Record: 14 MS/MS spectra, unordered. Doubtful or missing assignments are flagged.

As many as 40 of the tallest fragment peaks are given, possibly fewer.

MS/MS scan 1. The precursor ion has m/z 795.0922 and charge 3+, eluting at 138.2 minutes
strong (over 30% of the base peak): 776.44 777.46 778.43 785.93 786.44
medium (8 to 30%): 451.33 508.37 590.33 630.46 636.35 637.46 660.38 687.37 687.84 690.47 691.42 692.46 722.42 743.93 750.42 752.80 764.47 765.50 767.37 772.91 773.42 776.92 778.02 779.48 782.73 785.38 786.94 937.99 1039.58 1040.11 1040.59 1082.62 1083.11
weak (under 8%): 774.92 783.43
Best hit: (itraq8)-VSVPEEELDAMLQEGK(itraq8) with an M+1 precursor (strong)
Elemental formula: C89[13C]14H172N24[15N]2O35S; Explained intensity: 15%; Precursor neutral mass: 2382.255 Da (M+1 peak)
Peak assignments: 451.33: y1, 508.37: y2, 590.33: b3, 637.46: y3, 687.37: b10^2 or b4, 743.93: b11-18^2, 765.50: y4, 774.92: y11-18^2, 783.43: y11^2

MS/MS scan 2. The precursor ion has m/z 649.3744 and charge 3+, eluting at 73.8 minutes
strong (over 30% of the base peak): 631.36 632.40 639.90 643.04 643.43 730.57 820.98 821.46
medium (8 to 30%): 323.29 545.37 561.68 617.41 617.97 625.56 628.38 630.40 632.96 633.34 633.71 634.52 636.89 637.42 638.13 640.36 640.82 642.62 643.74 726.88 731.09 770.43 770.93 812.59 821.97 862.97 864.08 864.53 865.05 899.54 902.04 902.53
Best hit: (itraq8)-TSTSPIVK(itraq8)SFNR with an M+1 precursor (weak); else (itraq8)-TSTSPIVK(itraq8)SFN(deam)R (very weak)
Deamidation and a 13C precursor both add about 1 Da.
Precursor neutral mass: 1945.101 Da (M+1 peak)
Peak assignments, assuming the first: 632.96: y8^2, 643.04: parent-18^3, 726.88: y10^2, 770.93: y11^2

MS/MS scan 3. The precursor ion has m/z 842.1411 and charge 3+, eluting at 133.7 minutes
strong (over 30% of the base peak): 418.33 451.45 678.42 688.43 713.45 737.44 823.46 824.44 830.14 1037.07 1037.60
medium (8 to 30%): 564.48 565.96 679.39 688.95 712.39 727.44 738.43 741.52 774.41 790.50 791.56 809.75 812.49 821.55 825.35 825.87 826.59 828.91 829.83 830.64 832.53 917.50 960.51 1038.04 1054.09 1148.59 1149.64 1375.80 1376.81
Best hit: (itraq8)-LPQFGISTPGSDLDINIK(itraq8) with an M+1 precursor (strong)
Elemental formula: C100[13C]14H187N27[15N]2O34; Explained intensity: 35%; Precursor neutral mass: 2523.401 Da (M+1 peak)
Peak assignments: 418.33: b1, 451.45: y1, 564.48: y2, 678.42: y3, 688.43: y10^2, 790.50: b4, 809.75: b13^2, 830.14: y13-18^2, 960.51: b6, 1037.07: b17^2, 1148.59: b8, 1375.80: y10, 1376.81: y10 13C

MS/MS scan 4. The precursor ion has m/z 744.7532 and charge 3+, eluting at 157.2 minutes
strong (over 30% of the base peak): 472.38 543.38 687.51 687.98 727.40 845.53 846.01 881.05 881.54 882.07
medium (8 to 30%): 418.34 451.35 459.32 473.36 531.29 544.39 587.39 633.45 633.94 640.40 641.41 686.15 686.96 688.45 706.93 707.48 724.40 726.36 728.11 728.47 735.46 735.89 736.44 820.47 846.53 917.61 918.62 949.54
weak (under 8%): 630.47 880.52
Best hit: (itraq8)-LPN(deam)GLVIASLENYAPLSR (strong)
Elemental formula: C94[13C]7H166N25[15N]O30; Explained intensity: 45%; Precursor neutral mass: 2231.238 Da
Peak assignments: 418.34: b1, 472.38: y4, 473.36: y4 13C, 543.38: y5, 544.39: y5 13C, 630.47: b3, 633.45: b10-18^2, 687.51: b4, 706.93: b11^2, 820.47: y7, 845.53: b13^2, 881.05: b14^2, 949.54: y8

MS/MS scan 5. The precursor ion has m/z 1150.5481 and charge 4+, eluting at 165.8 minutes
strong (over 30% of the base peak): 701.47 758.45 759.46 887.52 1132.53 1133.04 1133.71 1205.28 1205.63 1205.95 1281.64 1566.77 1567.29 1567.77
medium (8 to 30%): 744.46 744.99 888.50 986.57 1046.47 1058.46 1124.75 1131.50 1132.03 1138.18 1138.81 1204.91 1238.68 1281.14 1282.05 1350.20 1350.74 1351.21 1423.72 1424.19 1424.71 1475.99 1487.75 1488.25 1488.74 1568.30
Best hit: (itraq8)-EMQENDASMQNVVFDYLHATAFQGTPLAQAVEGPSENVR with an M+1 precursor (weak)
Precursor neutral mass: 4598.163 Da (M+1 peak)
Peak assignments: 701.47: y6, 758.45: y7, 759.46: y7 13C, 887.52: y8, 888.50: y8 13C, 986.57: y9, 1238.68: y12-18, 1350.20: b21^2, 1423.72: b22^2, 1487.75: b23^2, 1566.77: b25^2, 1567.77: y15

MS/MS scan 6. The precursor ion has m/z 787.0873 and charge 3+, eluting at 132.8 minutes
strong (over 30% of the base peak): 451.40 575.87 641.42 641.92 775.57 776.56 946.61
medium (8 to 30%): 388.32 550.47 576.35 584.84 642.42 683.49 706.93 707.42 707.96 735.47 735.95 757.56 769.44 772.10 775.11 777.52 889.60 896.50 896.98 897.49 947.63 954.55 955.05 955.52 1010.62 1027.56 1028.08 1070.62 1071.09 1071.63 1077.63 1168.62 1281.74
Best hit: (itraq8)-FGDLSSVSAIMGNPQVK(itraq8) with an M+1 precursor (strong)
Elemental formula: C90[13C]14H172N26[15N]2O31S; Explained intensity: 58%; Precursor neutral mass: 2358.240 Da (M+1 peak)
Peak assignments: 388.32: y4^2, 451.40: y1, 550.47: y2, 575.87: b9-18^2, 584.84: b9^2, 641.42: b10^2, 706.93: b11^2, 735.47: b12^2, 757.56: y4-18, 775.57: y4, 776.56: y4 13C, 889.60: y5, 946.61: y6, 947.63: y6 13C, 1010.62: b7, 1077.63: y7, 1168.62: b9, 1281.74: b10

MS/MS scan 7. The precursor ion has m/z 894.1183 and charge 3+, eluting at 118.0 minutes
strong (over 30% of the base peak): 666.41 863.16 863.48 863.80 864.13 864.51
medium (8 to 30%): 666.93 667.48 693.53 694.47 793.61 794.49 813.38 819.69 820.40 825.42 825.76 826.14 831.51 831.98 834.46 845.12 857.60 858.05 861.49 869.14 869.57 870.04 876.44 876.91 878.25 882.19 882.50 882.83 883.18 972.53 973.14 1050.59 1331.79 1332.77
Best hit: (itraq8)-TTPPSVYPLAPGSAAQTNSM(ox)VTLG (weak)
Precursor neutral mass: 2679.333 Da
Peak assignments: 666.41: b10^2 or y14-18^2, 820.40: y8-18, 858.05: b15^2, 869.57: b6-18, 972.53: b17^2, 1050.59: b7, 1331.79: b10, 1332.77: b10 13C

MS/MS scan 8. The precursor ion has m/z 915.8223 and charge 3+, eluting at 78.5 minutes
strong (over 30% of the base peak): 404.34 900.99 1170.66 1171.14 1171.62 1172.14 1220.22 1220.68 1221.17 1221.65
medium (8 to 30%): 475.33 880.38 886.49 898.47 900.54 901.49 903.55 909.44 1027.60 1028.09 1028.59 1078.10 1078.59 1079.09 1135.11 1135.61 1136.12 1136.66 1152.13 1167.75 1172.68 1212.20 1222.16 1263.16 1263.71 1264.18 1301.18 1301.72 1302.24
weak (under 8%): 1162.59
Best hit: (itraq8)-VANTSTQTM(ox)GPR(me)PAAAATAATPAVR (very weak)
Precursor neutral mass: 2744.445 Da
Peak assignments: 404.34: b1, 475.33: b2, 900.54: b15-18^2, 909.44: b15^2, 1079.09: y22^2, 1162.59: y24-18^2, 1167.75: y13, 1171.62: y24^2

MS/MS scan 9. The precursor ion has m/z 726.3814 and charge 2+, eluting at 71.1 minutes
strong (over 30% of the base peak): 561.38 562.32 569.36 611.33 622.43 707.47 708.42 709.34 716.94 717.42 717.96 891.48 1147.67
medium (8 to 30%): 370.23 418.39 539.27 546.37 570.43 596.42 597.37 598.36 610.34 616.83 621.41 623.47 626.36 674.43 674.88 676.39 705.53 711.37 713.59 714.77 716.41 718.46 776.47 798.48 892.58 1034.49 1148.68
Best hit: (itraq8)-LQTEN(deam)GELSR (weak)
Precursor neutral mass: 1450.748 Da
Peak assignments: 418.39: b1, 546.37: b2, 561.38: y5, 562.32: y5 13C, 676.39: y6, 717.42: parent-18^2, 776.47: b4, 891.48: b5, 892.58: b5 13C, 1034.49: y9

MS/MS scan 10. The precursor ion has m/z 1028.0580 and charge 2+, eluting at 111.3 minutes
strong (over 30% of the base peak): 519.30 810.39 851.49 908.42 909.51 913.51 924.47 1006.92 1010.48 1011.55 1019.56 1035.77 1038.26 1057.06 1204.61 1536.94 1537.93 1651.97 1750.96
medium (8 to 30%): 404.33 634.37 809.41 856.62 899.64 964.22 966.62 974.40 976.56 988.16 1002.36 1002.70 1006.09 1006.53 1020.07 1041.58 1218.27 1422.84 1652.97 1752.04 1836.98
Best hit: (itraq8)-VN(deam)DTIQIDLETGK(itraq8) (very strong)
Elemental formula: C75[13C]14H151N21[15N]2O31; Explained intensity: 32%; Precursor neutral mass: 2054.101 Da
Peak assignments: 404.33: b1, 519.30: b2, 634.37: b3, 851.49: y5, 966.62: y6, 976.56: b6, 1019.56: parent-18^2, 1204.61: b8, 1536.94: y11, 1537.93: y11 13C, 1651.97: y12, 1652.97: y12 13C

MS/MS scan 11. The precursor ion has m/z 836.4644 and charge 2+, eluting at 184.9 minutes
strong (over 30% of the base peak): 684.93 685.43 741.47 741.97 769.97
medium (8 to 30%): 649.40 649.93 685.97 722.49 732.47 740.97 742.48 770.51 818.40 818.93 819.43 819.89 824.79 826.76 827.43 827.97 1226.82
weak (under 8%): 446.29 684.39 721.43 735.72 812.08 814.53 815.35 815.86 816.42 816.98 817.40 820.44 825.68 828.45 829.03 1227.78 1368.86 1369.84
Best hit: (itraq8)-VIQYFASIAAIGD (weak)
Precursor neutral mass: 1670.914 Da
Peak assignments: 446.29: y5, 827.43: parent-18^2, 1226.82: b8, 1227.78: b8 13C, 1368.86: b10, 1369.84: b10 13C

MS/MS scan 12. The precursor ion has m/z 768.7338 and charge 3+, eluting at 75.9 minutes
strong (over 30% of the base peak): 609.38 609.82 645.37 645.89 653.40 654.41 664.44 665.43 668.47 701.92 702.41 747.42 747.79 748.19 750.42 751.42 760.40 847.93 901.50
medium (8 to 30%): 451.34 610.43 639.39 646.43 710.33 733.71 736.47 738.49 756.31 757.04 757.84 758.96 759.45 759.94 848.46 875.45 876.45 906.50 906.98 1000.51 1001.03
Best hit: (itraq8)-QGTFHSQQALEYGTK(itraq8) with an M+1 precursor (strong)
Elemental formula: C88[13C]14H159N27[15N]2O31; Explained intensity: 23%; Precursor neutral mass: 2303.180 Da (M+1 peak)
Peak assignments: 451.34: y1, 609.38: y3, 609.82: b8^2, 645.37: b9^2, 701.92: b10^2, 738.49: b4, 847.93: b12^2, 875.45: b5, 876.45: b13^2, 901.50: y5

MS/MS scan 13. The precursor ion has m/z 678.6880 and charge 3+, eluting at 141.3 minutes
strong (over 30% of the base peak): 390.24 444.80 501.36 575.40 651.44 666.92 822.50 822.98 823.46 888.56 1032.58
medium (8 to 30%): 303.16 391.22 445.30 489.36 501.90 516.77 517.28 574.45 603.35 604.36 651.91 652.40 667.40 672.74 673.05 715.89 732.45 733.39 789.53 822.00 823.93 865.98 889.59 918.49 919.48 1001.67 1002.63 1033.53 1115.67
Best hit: (itraq8)-AIWNVINWENVSQR with an M+1 precursor (moderate); else (itraq8)-AIWNVINWEN(deam)VSQR (very weak); else (itraq8)-AIWNVINWENVSQ(deam)R (very weak)
Precursor neutral mass: 2033.042 Da (M+1 peak)
Peak assignments, assuming the first: 303.16: y2, 390.24: y3, 391.22: y3 13C, 444.80: b5^2, 489.36: y4 or b2, 501.36: b6^2, 516.77: y8^2, 603.35: y5, 604.36: y5 13C, 651.44: b8^2, 672.74: parent-18^3, 715.89: b9^2, 732.45: y6, 733.39: y6 13C, 789.53: b4, 822.50: b11^2, 865.98: b12^2, 888.56: b5, 889.59: b5 13C, 918.49: y7, 919.48: y7 13C, 1001.67: b6, 1002.63: b6 13C, 1032.58: y8, 1033.53: y8 13C, 1115.67: b7

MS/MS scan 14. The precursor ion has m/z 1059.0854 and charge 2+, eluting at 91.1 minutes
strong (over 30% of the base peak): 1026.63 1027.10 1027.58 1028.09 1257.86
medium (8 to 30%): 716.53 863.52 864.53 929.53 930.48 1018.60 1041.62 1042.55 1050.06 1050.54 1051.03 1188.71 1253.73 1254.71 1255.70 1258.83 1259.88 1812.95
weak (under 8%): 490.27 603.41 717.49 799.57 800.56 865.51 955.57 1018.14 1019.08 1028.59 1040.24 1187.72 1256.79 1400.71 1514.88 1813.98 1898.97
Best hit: (itraq8)-GQILM(ox)PNIGYGSNK(itraq8) with an M+1 precursor (weak)
Precursor neutral mass: 2116.156 Da (M+1 peak)
Peak assignments: 490.27: b2, 603.41: b3, 716.53: b4, 717.49: b4 13C, 863.52: b5, 864.53: b5 13C, 929.53: y6, 1050.54: parent-17^2, 1187.72: b8, 1253.73: y9, 1254.71: y9 13C, 1400.71: y10

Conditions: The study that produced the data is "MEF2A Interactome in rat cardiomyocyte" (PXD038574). In terms of species, the sample is from Rattus norvegicus. Sample conditions: strain: Sprague Dawley; material: primary neonatal cardiomyocytes; treatment: anti-Flag immunoprecipitation; medium: DMEM/F12 with 10% fetal bovine serum; mixed conditions: 3 Flag-MEF2A transfected and 3 non-transfected control IPs. The proteins had been digested by trypsin. The measurements used Orbitrap Fusion as the mass spectrometer and CID for fragmentation. Expect fragment mass errors of up to 0.5 m/z.